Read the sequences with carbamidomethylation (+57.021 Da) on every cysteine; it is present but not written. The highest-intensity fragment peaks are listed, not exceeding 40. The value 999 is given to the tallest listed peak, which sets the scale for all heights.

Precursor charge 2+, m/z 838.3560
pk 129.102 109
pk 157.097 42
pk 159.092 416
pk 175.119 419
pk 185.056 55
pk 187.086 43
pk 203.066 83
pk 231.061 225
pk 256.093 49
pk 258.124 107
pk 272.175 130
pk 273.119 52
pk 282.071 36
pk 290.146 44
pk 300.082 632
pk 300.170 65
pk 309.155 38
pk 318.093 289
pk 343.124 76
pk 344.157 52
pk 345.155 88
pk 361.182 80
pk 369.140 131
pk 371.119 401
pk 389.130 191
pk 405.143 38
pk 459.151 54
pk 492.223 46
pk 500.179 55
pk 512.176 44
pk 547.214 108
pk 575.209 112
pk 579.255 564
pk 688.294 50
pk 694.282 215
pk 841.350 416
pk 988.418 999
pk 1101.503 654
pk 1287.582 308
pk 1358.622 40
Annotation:
- 175.119: y1 +R
- 290.146: y2 +D
- 361.182: y3 +A
- 492.223: y4 +M
- 579.255: y5 +S
- 694.282: y6 +D
- 841.350: y7 +F
- 988.418: y8 +F
- 1101.503: y9 +L
- 1287.582: y10 +W
- 1358.622: y11 +A
- 231.061: b2 +DD
- 318.093: b3 +S
- 389.130: b4 +A
- 575.209: b5 +W
- 688.294: b6 +L
- 273.119: y2-NH3
- 344.157: y3-NH3
- 300.082: b3-H2O
- 371.119: b4-H2O
- 203.066: a2
- 547.214: a5
- 258.124: AW internal
- 272.175: WL-CO internal
- 300.170: WL internal
- 345.155: SAW internal
- 405.143: DSMA internal
- 159.092: Imm-W
Potential peptides:
* DDSAWLFFDSMADR (0.99)
Calculated monoisotopic mass: 1674.6984 Da | Error: -0.6 ppm | Explained intensity: 90% | From protein: Ubiquitin carboxyl-terminal hydrolase CYLD (CYLD, Q9NQC7) | Species: Homo sapiens | Neutral mass: 1674.697 Da | Residues whose order the peaks leave open: none

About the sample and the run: The sample under study is from Homo sapiens. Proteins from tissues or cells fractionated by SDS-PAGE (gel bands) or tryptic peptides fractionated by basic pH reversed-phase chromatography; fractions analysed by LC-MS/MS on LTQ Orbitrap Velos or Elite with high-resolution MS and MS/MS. Recorded for this sample: clinical group: histologically normal; time: adult; material: CD4+ T cells; extract: basic reversed-phase peptide fractionation; method: basic reversed-phase fractionation, LTQ Orbitrap Elite; fraction: 11. Digestion enzyme: trypsin. Fragmentation = HCD.